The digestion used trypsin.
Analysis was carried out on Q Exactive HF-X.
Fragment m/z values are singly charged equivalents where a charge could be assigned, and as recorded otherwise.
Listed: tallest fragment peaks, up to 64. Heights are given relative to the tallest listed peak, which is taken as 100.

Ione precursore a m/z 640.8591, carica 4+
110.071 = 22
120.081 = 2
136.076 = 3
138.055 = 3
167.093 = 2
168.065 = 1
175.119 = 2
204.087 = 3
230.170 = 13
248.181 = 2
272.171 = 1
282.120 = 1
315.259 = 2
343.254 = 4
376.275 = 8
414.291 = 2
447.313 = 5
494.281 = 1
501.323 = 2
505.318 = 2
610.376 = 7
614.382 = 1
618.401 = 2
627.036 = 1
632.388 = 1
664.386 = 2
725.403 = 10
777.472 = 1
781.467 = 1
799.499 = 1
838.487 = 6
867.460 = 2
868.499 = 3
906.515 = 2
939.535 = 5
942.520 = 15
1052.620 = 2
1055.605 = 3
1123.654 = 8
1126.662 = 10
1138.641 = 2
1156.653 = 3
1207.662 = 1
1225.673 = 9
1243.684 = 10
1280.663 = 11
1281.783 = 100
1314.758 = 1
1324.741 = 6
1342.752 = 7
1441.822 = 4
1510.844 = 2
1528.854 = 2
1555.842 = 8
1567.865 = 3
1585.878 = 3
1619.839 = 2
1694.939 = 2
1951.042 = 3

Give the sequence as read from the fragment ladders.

Precursor (4+) at m/z 640.8591: neutral mass 2559.407 Da.

y series, C-terminal end first, starting from the mass of water plus a proton (19.018):
y1 376.275: +357.257 = K(+229.16)
y2 447.313: +71.038 = A
y3 610.376: +163.063 = Y
y4 725.403: +115.027 = D
y5 838.487: +113.084 = L/I
MH+ exceeds the last y ion by 1721.93, corresponding to an unresolved gap

The b-ion series, read from the N-terminus, with a start of 1.007 (one proton):
b(n) 614.382: +613.375 = an unresolved gap
b(n) 942.520: +328.138 = an unresolved gap
b(n) 1055.605: +113.085 = L/I
b(n) 1156.653: +101.048 = T
b(n) 1243.684: +87.031 = S
b(n) 1342.752: +99.068 = V
b(n) 1441.822: +99.070 = V
b(n) 1528.854: +87.032 = S
b(n) 1585.878: +57.024 = G
b(n) 1951.042: +365.164 = an unresolved gap
From the end of the b ladder to the whole peptide (MH+, less water): 591.36 = an unresolved gap

Between the cleavages of b 1585.878 and y 838.487, by the precursor mass: 137.06 = H

What the steps support is [613.375 Da][328.138 Da]LTSVVSGHLDYAK[TMT6plex]; they leave the rest open. Each L may be isoleucine.

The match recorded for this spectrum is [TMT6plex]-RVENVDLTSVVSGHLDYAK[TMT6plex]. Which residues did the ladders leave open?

613.375: [TMT6plex]-RVE, 613.375 by calculation
328.138: NVD, 328.138 by calculation
Whole peptide: calculated 2559.406 Da, measured 2559.407.

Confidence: 0.99
Interpreted peaks:
110.071 → imm H
136.076 → imm Y
230.170 → tag ion
282.120 → int. SGH
376.275 → y1
447.313 → y2
610.376 → y3
614.382 → b3
725.403 → y4
838.487 → y5
867.460 → y14²⁺
942.520 → b6
1055.605 → b7
1138.641 → b8-H2O
1156.653 → b8
1225.673 → b9-H2O
1243.684 → b9
1314.758 → a10
1324.741 → b10-H2O
1342.752 → b10
1441.822 → b11
1510.844 → b12-H2O
1528.854 → b12
1567.865 → b13-H2O
1585.878 → b13
1951.042 → b16